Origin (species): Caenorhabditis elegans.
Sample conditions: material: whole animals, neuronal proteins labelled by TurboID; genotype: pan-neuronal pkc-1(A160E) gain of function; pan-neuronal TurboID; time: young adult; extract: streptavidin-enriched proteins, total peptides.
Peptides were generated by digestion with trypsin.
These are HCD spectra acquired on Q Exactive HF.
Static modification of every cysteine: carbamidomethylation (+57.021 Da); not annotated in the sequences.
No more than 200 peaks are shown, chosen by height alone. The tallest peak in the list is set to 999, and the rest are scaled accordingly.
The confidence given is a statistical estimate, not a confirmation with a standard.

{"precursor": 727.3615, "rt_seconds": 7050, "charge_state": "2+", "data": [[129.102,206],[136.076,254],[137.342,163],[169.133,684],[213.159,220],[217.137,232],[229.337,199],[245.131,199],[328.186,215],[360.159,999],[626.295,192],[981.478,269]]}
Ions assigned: y_5+ at 626.295 | y_8+ at 981.478 | b_2+ at 245.131 | b_3+ at 360.159 | y_1-H2O+ at 129.102 | a_2+ at 217.137 | LV internal at 213.159 | DLV internal at 328.186 | imm Y at 136.076
Hits:
- LMDLVQQAMNYK (fairly confident)
Modified residues: none
Theoretical neutral mass: 1452.7105 Da
Mass error: -1.4 ppm
Matched intensity: 73%
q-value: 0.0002
Source protein: Small nuclear ribonucleoprotein associated homolog 13 (snu-13, Q21568)
Location: 22-33
Measured neutral mass: 1452.708 Da